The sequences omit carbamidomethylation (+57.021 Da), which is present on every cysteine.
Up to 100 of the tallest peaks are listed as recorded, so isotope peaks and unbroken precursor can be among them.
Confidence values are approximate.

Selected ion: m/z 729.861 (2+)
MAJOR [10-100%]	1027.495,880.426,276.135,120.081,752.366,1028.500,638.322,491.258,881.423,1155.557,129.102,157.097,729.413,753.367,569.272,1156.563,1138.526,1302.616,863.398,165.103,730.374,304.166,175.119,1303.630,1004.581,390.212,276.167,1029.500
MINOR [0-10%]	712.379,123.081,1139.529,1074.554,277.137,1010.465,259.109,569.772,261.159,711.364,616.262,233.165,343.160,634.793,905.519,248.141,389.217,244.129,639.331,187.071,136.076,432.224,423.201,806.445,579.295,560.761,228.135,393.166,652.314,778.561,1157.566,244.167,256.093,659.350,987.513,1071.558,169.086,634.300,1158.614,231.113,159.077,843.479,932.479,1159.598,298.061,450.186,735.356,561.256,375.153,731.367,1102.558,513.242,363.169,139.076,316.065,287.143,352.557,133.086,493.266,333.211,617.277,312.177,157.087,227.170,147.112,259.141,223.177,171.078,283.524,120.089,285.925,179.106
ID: [Carbamyl]-IFQFQNFTNTR
Assignment confidence: very high
Not ruled out: none in contention
Modifications: carbamylation on the N-terminus | Elemental formula: C66H95N19O19 | Share of listed intensity explained: 72% | Observed mass: 1457.707 Da | Order not fixed by the main ion series: none
Ions assigned: 175.12: y1 | 276.17: y2 | 390.21: y3 | 491.26: y4 | 638.32: y5 | 752.37: y6 | 880.43: y7 | 1027.50: y8 | 1155.56: y9 | 1302.62: y10 | 157.10: b1 | 304.17: b2 | 432.22: b3 | 579.30: b4 | 259.14: y2-NH3 | 863.40: y7-NH3 | 1010.47: y8-NH3 | 1138.53: y9-NH3 | 569.27: y9-H2O++ | 129.10: a1 | 248.14: internal-FQ-CO | 276.14: internal-FQ | 363.17: internal-NFT | 423.20: internal-FQF | 120.08: immonium F | 277.14: internal-FQ M+1 | 569.77: y9-H2O++ M+1 | 639.33: y5 M+1 | 753.37: y6 M+1 | 881.42: y7 M+1 | 1028.50: y8 M+1 | 1029.50: y8 M+2 | 1139.53: y9-NH3 M+1 | 1156.56: y9 M+1 | 1157.57: y9 M+2 | 1303.63: y10 M+1

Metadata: Biological source: Homo sapiens. Sample conditions: run type: fraction series; strain: HEK293; material: cells; fraction: 11. Enzyme used for proteolysis: trypsin. The experiment used HCD for fragmentation.